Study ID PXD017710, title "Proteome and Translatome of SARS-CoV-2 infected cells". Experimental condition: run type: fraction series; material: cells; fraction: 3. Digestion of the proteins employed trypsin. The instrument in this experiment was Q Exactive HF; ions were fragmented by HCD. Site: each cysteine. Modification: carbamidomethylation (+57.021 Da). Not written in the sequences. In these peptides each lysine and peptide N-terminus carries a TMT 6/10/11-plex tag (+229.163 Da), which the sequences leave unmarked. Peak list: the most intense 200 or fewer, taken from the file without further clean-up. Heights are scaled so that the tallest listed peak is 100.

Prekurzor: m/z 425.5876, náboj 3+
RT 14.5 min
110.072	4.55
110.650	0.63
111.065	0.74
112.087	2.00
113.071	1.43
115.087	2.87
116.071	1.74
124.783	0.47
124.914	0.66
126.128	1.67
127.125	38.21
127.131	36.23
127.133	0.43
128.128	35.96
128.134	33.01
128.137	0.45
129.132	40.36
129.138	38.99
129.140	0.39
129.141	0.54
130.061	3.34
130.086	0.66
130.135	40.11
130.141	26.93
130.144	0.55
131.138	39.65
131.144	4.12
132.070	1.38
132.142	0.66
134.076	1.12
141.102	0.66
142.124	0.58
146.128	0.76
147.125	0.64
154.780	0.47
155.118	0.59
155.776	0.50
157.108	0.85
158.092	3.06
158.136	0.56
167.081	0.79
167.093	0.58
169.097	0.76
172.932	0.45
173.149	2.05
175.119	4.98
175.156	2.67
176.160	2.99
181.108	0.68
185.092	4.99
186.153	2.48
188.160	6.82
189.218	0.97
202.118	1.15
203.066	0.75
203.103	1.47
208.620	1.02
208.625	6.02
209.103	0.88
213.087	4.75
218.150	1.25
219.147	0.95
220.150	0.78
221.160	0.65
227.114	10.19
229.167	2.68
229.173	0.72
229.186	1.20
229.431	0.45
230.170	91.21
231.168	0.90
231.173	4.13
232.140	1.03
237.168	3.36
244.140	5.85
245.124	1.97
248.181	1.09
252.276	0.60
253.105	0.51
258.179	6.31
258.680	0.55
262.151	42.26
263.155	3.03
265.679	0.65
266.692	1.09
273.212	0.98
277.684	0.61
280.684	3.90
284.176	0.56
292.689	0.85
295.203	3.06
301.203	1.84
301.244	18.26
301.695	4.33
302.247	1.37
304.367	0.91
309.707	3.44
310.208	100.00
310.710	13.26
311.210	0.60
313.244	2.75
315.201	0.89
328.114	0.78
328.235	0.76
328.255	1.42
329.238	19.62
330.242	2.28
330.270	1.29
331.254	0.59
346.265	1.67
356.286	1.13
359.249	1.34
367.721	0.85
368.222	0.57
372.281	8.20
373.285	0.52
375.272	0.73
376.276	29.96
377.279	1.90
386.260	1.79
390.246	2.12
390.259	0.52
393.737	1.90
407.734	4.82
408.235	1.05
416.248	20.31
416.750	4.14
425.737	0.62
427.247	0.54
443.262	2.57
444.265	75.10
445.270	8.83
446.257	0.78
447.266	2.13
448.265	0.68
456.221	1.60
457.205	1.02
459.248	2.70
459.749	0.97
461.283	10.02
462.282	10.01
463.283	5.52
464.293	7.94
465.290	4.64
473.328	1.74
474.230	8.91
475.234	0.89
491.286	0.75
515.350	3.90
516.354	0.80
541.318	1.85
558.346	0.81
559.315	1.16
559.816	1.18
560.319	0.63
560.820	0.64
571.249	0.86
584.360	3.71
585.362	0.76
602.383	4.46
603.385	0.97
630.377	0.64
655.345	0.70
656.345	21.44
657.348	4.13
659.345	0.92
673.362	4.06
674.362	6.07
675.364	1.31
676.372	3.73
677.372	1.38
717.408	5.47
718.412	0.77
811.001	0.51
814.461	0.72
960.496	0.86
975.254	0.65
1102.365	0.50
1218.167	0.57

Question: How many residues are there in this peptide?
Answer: A total of 7 residues.

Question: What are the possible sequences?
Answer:
  VDPDSRK - 0.99

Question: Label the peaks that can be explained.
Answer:
imm. R-NH3: 112.087
reporter ion: 126.128
reporter ion: 127.125
reporter ion: 127.131
reporter ion: 127.133
reporter ion: 128.128
reporter ion: 128.134
reporter ion: 128.137
reporter ion: 129.132
reporter ion: 129.138
reporter ion: 129.140
reporter ion: 129.141
reporter ion: 130.135
reporter ion: 130.141
reporter ion: 130.144
reporter ion: 131.138
reporter ion: 131.144
reporter ion isotope: 132.142
internal DP-CO: 185.092
internal DS: 203.066
internal DP: 213.087
tag ion: 230.170
tag ion isotope: 231.173
internal SR: 244.140
y2-NH3++: 258.179
y2-NH3++ isotope: 258.680
y2++: 266.692
y3-H2O++: 301.203
a1: 301.244
y3-NH3++: 301.695
a1 isotope: 302.247
y3++: 310.208
y3++ isotope: 310.710
y3++ 2nd isotope: 311.210
internal DPD: 328.114
b1: 329.238
b1 isotope: 330.242
y1-NH3: 359.249
y4++: 367.721
y4++ isotope: 368.222
y1: 376.276
y1 isotope: 377.279
y5-NH3++: 407.734
y5-NH3++ isotope: 408.235
y5++: 416.248
y5++ isotope: 416.750
b2: 444.265
b2 isotope: 445.270
internal PDSR: 456.221
y2-NH3: 515.350
y2-NH3 isotope: 516.354
b3: 541.318
y3-NH3: 602.383
y3-NH3 isotope: 603.385
b4: 656.345
b4 isotope: 657.348
y4-NH3: 717.408
y4-NH3 isotope: 718.412
y5-NH3: 814.461